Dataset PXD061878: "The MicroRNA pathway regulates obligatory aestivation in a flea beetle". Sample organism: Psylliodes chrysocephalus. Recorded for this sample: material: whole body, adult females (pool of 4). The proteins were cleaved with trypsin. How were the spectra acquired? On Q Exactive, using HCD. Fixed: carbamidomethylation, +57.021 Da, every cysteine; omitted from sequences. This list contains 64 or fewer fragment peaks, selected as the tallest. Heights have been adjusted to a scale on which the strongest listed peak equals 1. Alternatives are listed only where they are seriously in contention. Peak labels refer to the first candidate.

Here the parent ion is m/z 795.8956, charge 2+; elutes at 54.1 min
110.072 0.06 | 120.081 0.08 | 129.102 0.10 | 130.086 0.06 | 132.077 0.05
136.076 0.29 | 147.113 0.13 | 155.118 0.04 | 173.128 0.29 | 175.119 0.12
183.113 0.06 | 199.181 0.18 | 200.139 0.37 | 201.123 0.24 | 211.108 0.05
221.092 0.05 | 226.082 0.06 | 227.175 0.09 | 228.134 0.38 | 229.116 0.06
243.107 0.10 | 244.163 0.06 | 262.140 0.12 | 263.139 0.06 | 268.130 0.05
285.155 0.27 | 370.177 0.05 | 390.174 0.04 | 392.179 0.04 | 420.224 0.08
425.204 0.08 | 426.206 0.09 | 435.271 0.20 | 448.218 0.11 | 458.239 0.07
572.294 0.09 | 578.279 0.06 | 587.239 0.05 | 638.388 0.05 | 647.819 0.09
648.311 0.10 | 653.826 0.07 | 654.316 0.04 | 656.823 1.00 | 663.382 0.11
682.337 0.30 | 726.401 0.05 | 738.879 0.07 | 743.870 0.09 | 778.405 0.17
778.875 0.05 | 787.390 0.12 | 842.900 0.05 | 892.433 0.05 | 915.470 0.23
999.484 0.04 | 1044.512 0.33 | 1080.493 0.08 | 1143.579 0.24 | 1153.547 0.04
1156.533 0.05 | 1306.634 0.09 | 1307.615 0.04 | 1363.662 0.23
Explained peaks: imm(H) 110.072, imm(F) 120.081, imm(Y) 136.076, y1 175.119, a2 200.139, int VE-CO 201.123, b2-NH3 211.108, int GY 221.092, b2 228.134, int VE 229.116, int YV 263.139, b3-NH3 268.130, b3 285.155, int YVE 392.179, a4 420.224, y3 435.271, b4 448.218, y7 2+ 458.239, y9 2+ 572.294, y10 2+ 653.826, y5 663.382, y11 2+ 682.337, y12 2+ 738.879, y6 778.405, precursor-NH3 2+ 787.390, y7 915.470, y8 1044.512, y9 1143.579, b10 1156.533, y10 1306.634, y11 1363.662
Hits:
1. NLGYVEHDLDFLR (very likely)
Elemental formula: C72H107N19O22 | Calculated mass: 1589.7838 Da | Precursor mass error: -4.5 ppm | Explained intensity: 57% | Cleavages seen: 10 of 12 | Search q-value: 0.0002